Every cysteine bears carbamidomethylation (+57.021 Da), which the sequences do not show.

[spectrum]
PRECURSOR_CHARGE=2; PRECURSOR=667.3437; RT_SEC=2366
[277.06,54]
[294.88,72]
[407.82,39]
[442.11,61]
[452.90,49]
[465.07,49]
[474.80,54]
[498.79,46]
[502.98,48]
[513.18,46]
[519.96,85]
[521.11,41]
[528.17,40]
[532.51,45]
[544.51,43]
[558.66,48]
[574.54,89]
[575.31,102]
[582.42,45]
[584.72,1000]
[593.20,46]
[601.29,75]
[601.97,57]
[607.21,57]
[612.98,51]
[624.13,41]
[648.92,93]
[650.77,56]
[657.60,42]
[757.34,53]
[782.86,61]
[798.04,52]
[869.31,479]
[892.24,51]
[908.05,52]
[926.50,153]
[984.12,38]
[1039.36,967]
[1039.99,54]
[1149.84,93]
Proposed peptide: ALADAAREAGLEF
Confidence: 99%
Modified residues: none
Formula: C58H92N16O20
Mass error: +4.1 ppm
Explained intensity: 67%
Bond coverage: 7 of 12
Observed mass: 1332.673 Da
Peak assignments:
- 294.88: y2+
- 465.07: y4+
- 892.24: y8+
- 575.31: y11++
- 442.11: b5+
- 513.18: b6+
- 869.31: b9+
- 926.50: b10+
- 1039.36: b11+
- 519.96: b11++
- 584.72: b12++
- 277.06: y2-H2O+

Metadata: Digestion protease: trypsin. The peptide ions were fragmented by CID; the mass spectrometer was LTQ Orbitrap. The fragment scans are low resolution (about ±0.5 m/z).